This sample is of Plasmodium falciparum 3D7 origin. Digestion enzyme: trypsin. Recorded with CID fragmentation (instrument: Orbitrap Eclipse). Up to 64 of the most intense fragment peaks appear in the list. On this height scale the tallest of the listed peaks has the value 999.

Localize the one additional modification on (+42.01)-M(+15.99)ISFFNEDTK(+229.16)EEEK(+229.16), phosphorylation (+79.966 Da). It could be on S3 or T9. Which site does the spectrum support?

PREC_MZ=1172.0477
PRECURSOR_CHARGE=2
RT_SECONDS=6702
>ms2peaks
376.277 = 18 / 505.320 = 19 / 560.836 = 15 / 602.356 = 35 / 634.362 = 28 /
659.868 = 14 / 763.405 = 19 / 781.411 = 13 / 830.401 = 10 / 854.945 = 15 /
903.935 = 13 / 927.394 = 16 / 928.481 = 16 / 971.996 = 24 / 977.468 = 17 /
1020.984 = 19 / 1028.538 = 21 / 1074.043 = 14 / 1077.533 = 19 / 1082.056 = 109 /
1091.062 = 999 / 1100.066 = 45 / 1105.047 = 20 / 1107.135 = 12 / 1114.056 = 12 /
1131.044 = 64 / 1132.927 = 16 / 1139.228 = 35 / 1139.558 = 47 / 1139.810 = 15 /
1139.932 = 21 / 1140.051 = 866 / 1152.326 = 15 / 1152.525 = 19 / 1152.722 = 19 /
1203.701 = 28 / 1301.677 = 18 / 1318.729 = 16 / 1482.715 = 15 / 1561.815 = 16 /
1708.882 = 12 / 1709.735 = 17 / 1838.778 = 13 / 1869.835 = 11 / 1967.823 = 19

Assigned site T9: (+42.01)-M(+15.99)ISFFNEDT(+79.97)K(+229.16)EEEK(+229.16). b7+ at 927.394, y11++ at 977.468 and y6+ at 1301.677 can be matched with the modification on T9, but not with it on S3.

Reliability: 0.99
Labelled peaks:
ion	m/z
y1+	376.277
y2+	505.320
y3+	634.362
y4+	763.405
y6+	1301.677
y9++	830.401
y10++	903.935
y11++	977.468
y12++	1020.984
y13++	1077.533
b7+	927.394
b11+	1709.735
b12+	1838.778
b13+	1967.823
y6-H3PO4+	1203.701
y7-H3PO4+	1318.729
y7-H3PO4++	659.868
y9-H3PO4+	1561.815
y9-H3PO4++	781.411
y10-H3PO4+	1708.882
y10-H3PO4++	854.945
y11-H3PO4++	928.481
y12-H3PO4++	971.996
y13-H3PO4++	1028.538
b10-H3PO4+	1482.715
b13-H3PO4+	1869.835
parent-CH4SO++	1140.051